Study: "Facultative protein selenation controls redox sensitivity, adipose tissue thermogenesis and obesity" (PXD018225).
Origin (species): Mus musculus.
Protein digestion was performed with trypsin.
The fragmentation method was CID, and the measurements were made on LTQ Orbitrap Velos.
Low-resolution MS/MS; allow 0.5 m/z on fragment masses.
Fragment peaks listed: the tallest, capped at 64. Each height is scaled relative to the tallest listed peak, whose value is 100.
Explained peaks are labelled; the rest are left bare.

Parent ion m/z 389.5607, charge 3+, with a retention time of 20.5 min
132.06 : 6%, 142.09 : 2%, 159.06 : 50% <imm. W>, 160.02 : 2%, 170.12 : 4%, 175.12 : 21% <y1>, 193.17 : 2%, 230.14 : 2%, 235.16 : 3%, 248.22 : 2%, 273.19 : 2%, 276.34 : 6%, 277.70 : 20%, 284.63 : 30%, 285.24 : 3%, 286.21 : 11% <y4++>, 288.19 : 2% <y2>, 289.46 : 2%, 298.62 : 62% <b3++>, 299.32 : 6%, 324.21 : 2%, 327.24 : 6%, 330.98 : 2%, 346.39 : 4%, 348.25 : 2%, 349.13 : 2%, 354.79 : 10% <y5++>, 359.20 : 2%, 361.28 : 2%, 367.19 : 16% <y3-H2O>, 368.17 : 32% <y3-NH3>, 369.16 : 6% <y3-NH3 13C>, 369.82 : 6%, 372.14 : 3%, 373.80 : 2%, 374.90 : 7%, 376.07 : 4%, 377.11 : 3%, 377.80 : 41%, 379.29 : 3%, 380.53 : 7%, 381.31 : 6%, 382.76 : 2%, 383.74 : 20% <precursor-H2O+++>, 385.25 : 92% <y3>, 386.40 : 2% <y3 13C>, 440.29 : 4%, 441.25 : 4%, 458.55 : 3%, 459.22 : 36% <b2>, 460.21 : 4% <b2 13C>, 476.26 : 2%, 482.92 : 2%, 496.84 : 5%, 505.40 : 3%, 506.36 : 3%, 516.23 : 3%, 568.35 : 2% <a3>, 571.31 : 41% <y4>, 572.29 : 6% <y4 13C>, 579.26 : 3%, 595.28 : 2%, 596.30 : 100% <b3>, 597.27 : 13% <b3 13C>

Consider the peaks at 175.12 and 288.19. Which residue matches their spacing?
The spacing of 113.07 matches leucine or isoleucine (L/I), whose residue mass is 113.08.

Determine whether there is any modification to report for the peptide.
Yes, this peptide has a TMT 6/10/11-plex tag on the N-terminus.

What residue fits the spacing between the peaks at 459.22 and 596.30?
The spacing comes out at 137.08. That corresponds to histidine (H), residue mass 137.06.

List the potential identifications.
(+229.16)-TQHWPIR
Chance of being right: 0.99

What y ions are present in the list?
y1, y2, y3, y4 and y5.

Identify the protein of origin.
Myogenesis-regulating glycosidase (Myorg, Q69ZQ1), residues 192 to 198.